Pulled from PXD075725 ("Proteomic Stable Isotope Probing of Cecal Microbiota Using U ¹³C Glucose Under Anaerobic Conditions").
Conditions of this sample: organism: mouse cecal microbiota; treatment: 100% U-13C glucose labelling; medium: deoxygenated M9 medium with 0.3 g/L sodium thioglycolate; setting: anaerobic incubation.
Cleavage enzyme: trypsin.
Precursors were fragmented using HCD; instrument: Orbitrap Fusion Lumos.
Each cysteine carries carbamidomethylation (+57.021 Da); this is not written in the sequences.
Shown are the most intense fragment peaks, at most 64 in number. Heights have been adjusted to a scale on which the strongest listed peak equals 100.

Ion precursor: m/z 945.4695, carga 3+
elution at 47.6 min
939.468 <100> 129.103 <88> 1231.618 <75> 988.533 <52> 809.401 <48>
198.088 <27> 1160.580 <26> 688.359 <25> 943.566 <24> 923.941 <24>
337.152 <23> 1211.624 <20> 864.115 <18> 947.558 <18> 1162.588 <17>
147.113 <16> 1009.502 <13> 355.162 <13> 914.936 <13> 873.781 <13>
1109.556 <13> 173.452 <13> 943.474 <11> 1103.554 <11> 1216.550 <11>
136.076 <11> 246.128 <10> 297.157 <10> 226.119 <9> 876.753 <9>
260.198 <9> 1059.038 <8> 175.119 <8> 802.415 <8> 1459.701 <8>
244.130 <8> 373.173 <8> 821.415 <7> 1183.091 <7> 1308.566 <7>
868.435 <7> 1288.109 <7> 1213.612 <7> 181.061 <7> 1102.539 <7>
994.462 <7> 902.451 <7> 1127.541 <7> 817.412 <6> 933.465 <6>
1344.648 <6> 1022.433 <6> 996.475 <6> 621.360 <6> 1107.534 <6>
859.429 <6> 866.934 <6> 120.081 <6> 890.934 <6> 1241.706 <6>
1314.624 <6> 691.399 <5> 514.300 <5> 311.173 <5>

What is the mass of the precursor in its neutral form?
It is 2833.387 Da, since (m/z − 1.00728) × 3 gives that value.

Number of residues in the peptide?
27 residues.

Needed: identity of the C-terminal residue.
K, lysine.

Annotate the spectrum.
parent-H2O^3 (939.468), y1-H2O (129.103), y24^2 (1231.618), y10 (988.533), y12 (1160.580), y14^2 (688.359), b17^2 (923.941), y25^3 (864.115), y1 (147.113), y20^2 (1009.502), b3-H2O (355.162), b17-H2O^2 (914.936), y22^2 (1109.556), y11 (1103.554), y2 (260.198), y21^2 (1059.038), y16^2 (802.415), b13 (1459.701), int. DK (244.130), b3 (373.173), y24^3 (821.415), y23^2 (1183.091), b25^2 (1288.109), b10 (1102.539), y26^3 (902.451), b7 (817.412), y17^2 (866.934), imm(F) (120.081), y7 (691.399)

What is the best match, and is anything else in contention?
EDKPFTVEGVEIDSKGDPAESTTAAIK (99%)